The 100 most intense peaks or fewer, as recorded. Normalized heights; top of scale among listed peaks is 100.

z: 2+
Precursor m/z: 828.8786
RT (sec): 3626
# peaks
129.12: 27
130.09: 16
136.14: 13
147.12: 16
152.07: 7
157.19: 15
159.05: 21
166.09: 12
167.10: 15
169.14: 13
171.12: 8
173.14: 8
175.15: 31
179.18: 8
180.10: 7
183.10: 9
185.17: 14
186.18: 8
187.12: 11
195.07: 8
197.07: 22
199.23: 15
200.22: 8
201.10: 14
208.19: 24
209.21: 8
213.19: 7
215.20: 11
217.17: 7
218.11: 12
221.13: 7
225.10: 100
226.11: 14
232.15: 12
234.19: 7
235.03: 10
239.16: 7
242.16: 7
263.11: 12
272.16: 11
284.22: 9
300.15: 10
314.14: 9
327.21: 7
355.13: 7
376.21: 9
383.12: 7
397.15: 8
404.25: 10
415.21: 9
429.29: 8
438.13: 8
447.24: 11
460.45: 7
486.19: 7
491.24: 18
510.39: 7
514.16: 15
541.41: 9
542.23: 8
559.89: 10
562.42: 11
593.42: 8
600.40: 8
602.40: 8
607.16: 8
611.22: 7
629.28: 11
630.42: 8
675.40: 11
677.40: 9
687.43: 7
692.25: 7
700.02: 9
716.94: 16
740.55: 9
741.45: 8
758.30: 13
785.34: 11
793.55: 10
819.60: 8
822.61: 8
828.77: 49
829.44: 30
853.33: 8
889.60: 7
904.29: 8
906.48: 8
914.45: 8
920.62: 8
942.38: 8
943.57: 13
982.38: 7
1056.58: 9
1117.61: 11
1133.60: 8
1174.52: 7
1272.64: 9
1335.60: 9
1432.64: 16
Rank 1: SHPSDDVDELASWAK [confident]
Modifications: none; Chemical formula: C71H105N19O27; Calculated monoisotopic mass: 1655.7427 Da; Intensity explained: 29%; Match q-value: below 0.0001; Precursor neutral mass: 1655.743 Da; Order not fixed by the main ion series: S4-D5, D6-V7
Marked peaks: b2 225.10, y1-H2O 129.12, a2 197.07, imm. W 159.05, y4 491.24, y13 1432.64, y13(2+) 716.94, y1 147.12, y2-NH3 201.10, y2 218.11, y5 562.42, y6 675.40, y14(2+) 785.34, y3 404.25, y12 1335.60, b8 853.33, y10 1133.60, a6 611.22, y8(2+) 460.45, b9 982.38

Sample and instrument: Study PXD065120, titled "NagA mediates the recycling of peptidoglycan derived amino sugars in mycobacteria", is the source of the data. Organism of origin: Mycolicibacterium smegmatis. Sample conditions: material: whole cells; medium: Middlebrook 7H9; time: mid-exponential phase (OD600 0.8); genotype: nagA deletion mutant. The enzyme used for digestion was trypsin. Instrument used: Orbitrap Fusion. Fragment masses are of low resolution, good to about 0.5 m/z.